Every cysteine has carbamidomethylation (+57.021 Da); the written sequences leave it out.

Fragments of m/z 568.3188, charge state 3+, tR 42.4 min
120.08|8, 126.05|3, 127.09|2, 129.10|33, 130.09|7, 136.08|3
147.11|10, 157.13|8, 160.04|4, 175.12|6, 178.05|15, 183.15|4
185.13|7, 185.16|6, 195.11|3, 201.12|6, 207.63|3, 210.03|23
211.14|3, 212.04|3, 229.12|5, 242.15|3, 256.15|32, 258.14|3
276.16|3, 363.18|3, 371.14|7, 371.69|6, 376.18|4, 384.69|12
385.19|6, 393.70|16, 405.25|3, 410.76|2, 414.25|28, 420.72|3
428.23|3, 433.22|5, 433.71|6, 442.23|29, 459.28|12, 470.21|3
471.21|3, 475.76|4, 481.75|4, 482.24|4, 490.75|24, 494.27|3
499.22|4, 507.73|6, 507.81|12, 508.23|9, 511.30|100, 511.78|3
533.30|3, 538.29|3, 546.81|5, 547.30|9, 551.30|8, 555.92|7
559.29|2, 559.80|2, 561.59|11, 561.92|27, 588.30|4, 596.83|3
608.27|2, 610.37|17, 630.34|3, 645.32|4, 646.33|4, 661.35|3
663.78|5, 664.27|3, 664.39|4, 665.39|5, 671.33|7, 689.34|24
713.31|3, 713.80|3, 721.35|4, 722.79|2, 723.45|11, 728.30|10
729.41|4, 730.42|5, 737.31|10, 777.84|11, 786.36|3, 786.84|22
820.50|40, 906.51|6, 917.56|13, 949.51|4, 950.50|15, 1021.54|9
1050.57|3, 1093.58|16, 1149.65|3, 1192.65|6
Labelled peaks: 175.12 = y1; 414.25 = y4; 207.63 = y4(2+); 511.30 = y5; 256.15 = y5(2+); 610.37 = y6; 723.45 = y7; 820.50 = y8; 410.76 = y8(2+); 917.56 = y9; 459.28 = y9(2+); 507.81 = y10(2+); 588.30 = b4; 689.34 = b5; 393.70 = b6(2+); 442.23 = b7(2+); 490.75 = b8(2+); 1093.58 = b9; 547.30 = b9(2+); 1192.65 = b10; 596.83 = b10(2+); 494.27 = y5-17; 671.33 = b5-18; 384.69 = b6-18(2+); 385.19 = b6-17(2+); 433.22 = b7-18(2+); 433.71 = b7-17(2+); 481.75 = b8-18(2+); 482.24 = b8-17(2+); 538.29 = b9-18(2+); 661.35 = a5; 183.15 = PL-28 internal; 195.11 = PP internal; 211.14 = PL internal; 258.14 = KE internal; 405.25 = PPPL internal
Sequence: (+43.01)-MRKETPPPLVPPAAR, probability 0.70; or MRK(+43.01)ETPPPLVPPAAR, probability 0.15
Species: Homo sapiens

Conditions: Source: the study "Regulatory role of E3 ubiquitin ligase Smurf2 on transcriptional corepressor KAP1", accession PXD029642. organism=Homo sapiens. Protein cleavage by trypsin. Mass spectrometer Q Exactive, fragmentation HCD.